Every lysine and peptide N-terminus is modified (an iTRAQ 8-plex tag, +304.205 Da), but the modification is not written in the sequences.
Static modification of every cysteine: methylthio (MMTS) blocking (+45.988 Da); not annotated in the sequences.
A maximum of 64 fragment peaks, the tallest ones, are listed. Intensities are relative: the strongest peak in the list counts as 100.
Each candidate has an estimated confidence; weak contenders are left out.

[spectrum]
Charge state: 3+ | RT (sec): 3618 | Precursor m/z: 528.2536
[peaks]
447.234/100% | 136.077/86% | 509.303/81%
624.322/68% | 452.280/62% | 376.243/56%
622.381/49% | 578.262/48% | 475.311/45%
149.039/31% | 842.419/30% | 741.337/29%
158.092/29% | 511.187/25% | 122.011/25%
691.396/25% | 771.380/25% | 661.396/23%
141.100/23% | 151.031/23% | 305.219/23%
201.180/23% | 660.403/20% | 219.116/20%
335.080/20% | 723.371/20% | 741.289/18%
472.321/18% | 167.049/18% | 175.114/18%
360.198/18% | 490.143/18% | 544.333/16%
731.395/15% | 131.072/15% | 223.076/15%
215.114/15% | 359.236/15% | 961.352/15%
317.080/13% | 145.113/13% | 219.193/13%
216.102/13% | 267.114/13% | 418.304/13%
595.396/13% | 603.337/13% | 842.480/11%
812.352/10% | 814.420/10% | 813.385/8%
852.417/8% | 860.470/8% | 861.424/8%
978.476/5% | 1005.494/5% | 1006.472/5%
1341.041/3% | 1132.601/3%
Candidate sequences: {"FGLCAYMSQGR": "99%"}
PTMs: only the fixed ones; Explained intensity: 43%; Bond coverage: 8 of 10; Protein: Valine--tRNA ligase (VARS1, P26640); Location: 924-934; Neutral mass: 1581.739 Da
Peak identities:
136.077,Y immonium
158.092,y1-NH3
215.114,y2-NH3
360.198,y3
447.234,y4
452.280,b1
509.303,b2
578.262,y5
622.381,b3
741.337,y6
771.380,b4
814.420,a5
842.419,b5
961.352,y8
1005.494,b6

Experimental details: Species of origin: Homo sapiens. Experimental condition: strain: Calu-3; material: cells. Digested with trypsin. Recorded on TripleTOF 5600.